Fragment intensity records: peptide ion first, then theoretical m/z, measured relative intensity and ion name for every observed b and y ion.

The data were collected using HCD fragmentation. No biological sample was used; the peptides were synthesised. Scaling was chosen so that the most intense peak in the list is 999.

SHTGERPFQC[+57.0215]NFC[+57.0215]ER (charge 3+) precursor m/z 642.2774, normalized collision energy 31
mz: 1257.514, int: 43 = y9
mz: 1160.461, int: 8 = y8
mz: 1013.393, int: 14 = y7
mz: 885.334, int: 48 = y6
mz: 850.867, int: 999 = y13++
mz: 800.343, int: 442 = y12++
mz: 771.832, int: 22 = y11++
mz: 725.304, int: 24 = y5
mz: 707.311, int: 35 = y10++
mz: 668.311, int: 5 = b6
mz: 657.786, int: 8 = b11++
mz: 629.261, int: 16 = y9++
mz: 611.261, int: 25 = y4
mz: 600.764, int: 7 = b10++
mz: 520.749, int: 10 = b9++
mz: 464.192, int: 15 = y3
mz: 326.146, int: 68 = b3
mz: 304.162, int: 13 = y2
mz: 225.098, int: 679 = b2
mz: 175.119, int: 72 = y1

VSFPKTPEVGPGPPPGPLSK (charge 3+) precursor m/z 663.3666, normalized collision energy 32
mz: 1328.721, int: 90 = y14
mz: 1196.631, int: 66 = b12
mz: 1102.625, int: 26 = y12
mz: 1042.557, int: 201 = b10
mz: 1003.557, int: 174 = y11
mz: 985.535, int: 127 = b9
mz: 946.536, int: 273 = y10
mz: 945.012, int: 27 = y19++
mz: 901.496, int: 58 = y18++
mz: 886.467, int: 252 = b8
mz: 849.483, int: 489 = y9
mz: 827.962, int: 155 = y17++
mz: 792.461, int: 744 = y8
mz: 779.435, int: 21 = y16++
mz: 715.388, int: 47 = y15++
mz: 695.409, int: 887 = y7
mz: 664.864, int: 26 = y14++
mz: 660.372, int: 208 = b6
mz: 616.338, int: 44 = y13++
mz: 598.356, int: 403 = y6
mz: 559.324, int: 65 = b5
mz: 551.816, int: 17 = y12++
mz: 502.282, int: 169 = y11++
mz: 501.303, int: 53 = y5
mz: 493.271, int: 195 = b9++
mz: 473.771, int: 636 = y10++
mz: 444.282, int: 68 = y4
mz: 443.737, int: 19 = b8++
mz: 425.245, int: 46 = y9++
mz: 396.734, int: 999 = y8++
mz: 348.208, int: 217 = y7++
mz: 299.682, int: 42 = y6++
mz: 234.145, int: 123 = y2
mz: 187.108, int: 138 = b2
mz: 147.113, int: 119 = y1

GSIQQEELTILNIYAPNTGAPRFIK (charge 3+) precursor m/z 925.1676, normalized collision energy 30
mz: 1561.849, int: 92 = y14
mz: 1447.806, int: 73 = y13
mz: 1334.722, int: 445 = y12
mz: 1194.650, int: 274 = y21++
mz: 1171.658, int: 615 = y11
mz: 1130.620, int: 164 = y20++
mz: 1100.621, int: 999 = y10
mz: 1066.099, int: 229 = y19++
mz: 1001.578, int: 148 = y18++
mz: 945.036, int: 204 = y17++
mz: 894.512, int: 77 = y16++
mz: 837.970, int: 170 = y15++
mz: 788.478, int: 99 = y7
mz: 660.419, int: 96 = y5
mz: 586.333, int: 53 = y11++
mz: 550.814, int: 322 = y10++
mz: 514.262, int: 71 = b5
mz: 386.203, int: 204 = b4
mz: 258.145, int: 53 = b3

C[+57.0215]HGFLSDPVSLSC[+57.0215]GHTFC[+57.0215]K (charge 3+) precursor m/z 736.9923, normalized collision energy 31
mz: 1196.519, int: 608 = y10
mz: 1109.487, int: 228 = y9
mz: 1100.483, int: 55 = b10
mz: 996.403, int: 602 = y8
mz: 909.371, int: 215 = y7
mz: 817.330, int: 999 = b7
mz: 749.340, int: 309 = y6
mz: 696.824, int: 299 = y12++
mz: 615.271, int: 184 = b5
mz: 598.763, int: 71 = y10++
mz: 555.260, int: 202 = y4
mz: 555.247, int: 202 = y9++
mz: 502.187, int: 171 = b4
mz: 498.705, int: 192 = y8++
mz: 457.695, int: 333 = b8++
mz: 454.212, int: 61 = y3
mz: 409.169, int: 65 = b7++
mz: 355.118, int: 197 = b3
mz: 307.143, int: 165 = y2
mz: 298.097, int: 519 = b2
mz: 147.113, int: 182 = y1

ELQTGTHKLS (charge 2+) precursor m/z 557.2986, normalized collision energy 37
mz: 895.463, int: 136 = b8
mz: 871.463, int: 232 = y8
mz: 743.405, int: 999 = y7
mz: 642.357, int: 467 = y6
mz: 585.336, int: 118 = y5
mz: 492.777, int: 87 = y9++
mz: 484.288, int: 628 = y4
mz: 372.206, int: 119 = y7++
mz: 371.193, int: 219 = b3
mz: 347.229, int: 769 = y3
mz: 321.682, int: 92 = y6++
mz: 243.134, int: 393 = b2
mz: 219.134, int: 383 = y2
mz: 110.071, int: 718 = Imm-H
mz: 106.050, int: 181 = y1

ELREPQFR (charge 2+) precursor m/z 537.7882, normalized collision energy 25
mz: 900.457, int: 71 = b7
mz: 753.389, int: 45 = b6
mz: 676.341, int: 77 = y5
mz: 547.299, int: 297 = y4
mz: 528.278, int: 140 = b4
mz: 473.267, int: 999 = y7++
mz: 416.725, int: 18 = y6++
mz: 399.235, int: 48 = b3
mz: 377.198, int: 6 = b6++
mz: 322.187, int: 27 = y2
mz: 274.153, int: 7 = y4++
mz: 243.134, int: 8 = b2
mz: 175.119, int: 97 = y1

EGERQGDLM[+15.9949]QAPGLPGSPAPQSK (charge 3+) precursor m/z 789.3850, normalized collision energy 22
mz: 1498.695, int: 100 = b14
mz: 1231.537, int: 365 = b11
mz: 1206.648, int: 40 = y13
mz: 1160.500, int: 49 = b10
mz: 1135.611, int: 902 = y12
mz: 1032.442, int: 62 = b9
mz: 885.406, int: 37 = b8
mz: 868.452, int: 936 = y9
mz: 772.322, int: 46 = b7
mz: 771.400, int: 73 = y8
mz: 749.851, int: 591 = b14++
mz: 693.309, int: 159 = b13++
mz: 667.857, int: 31 = y14++
mz: 664.799, int: 32 = b12++
mz: 627.346, int: 97 = y6
mz: 616.272, int: 999 = b11++
mz: 603.828, int: 96 = y13++
mz: 600.274, int: 26 = b5
mz: 580.754, int: 361 = b10++
mz: 568.309, int: 827 = y12++
mz: 516.724, int: 90 = b9++
mz: 491.272, int: 31 = y10++
mz: 459.256, int: 56 = y4
mz: 434.730, int: 378 = y9++

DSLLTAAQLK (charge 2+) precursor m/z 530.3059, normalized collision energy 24
mz: 944.578, int: 1 = y9
mz: 913.499, int: 7 = b9
mz: 857.545, int: 79 = y8
mz: 800.415, int: 5 = b8
mz: 744.461, int: 549 = y7
mz: 672.356, int: 8 = b7
mz: 631.377, int: 999 = y6
mz: 601.319, int: 13 = b6
mz: 530.330, int: 352 = y5
mz: 530.282, int: 51 = b5
mz: 472.792, int: 6 = y9++
mz: 459.293, int: 120 = y4
mz: 429.276, int: 53 = y8++
mz: 429.234, int: 141 = b4
mz: 388.255, int: 34 = y3
mz: 372.734, int: 27 = y7++
mz: 316.150, int: 442 = b3
mz: 260.197, int: 34 = y2
mz: 203.066, int: 112 = b2
mz: 147.113, int: 33 = y1

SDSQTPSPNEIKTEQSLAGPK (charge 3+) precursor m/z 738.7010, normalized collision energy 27
mz: 1171.668, int: 13 = y11
mz: 1156.512, int: 4 = b11
mz: 1058.584, int: 23 = y10
mz: 1006.518, int: 35 = y19++
mz: 963.002, int: 17 = y18++
mz: 930.489, int: 44 = y9
mz: 898.973, int: 287 = y17++
mz: 848.449, int: 999 = y16++
mz: 829.441, int: 16 = y8
mz: 799.923, int: 79 = y15++
mz: 756.407, int: 186 = y14++
mz: 700.399, int: 14 = y7
mz: 650.859, int: 5 = y12++
mz: 616.257, int: 4 = b6
mz: 586.338, int: 17 = y11++
mz: 572.340, int: 9 = y6
mz: 529.796, int: 20 = y10++
mz: 519.205, int: 138 = b5
mz: 485.308, int: 3 = y5
mz: 418.157, int: 36 = b4
mz: 372.224, int: 11 = y4
mz: 301.187, int: 24 = y3
mz: 290.098, int: 31 = b3
mz: 244.166, int: 12 = y2
mz: 203.066, int: 90 = b2
mz: 147.113, int: 5 = y1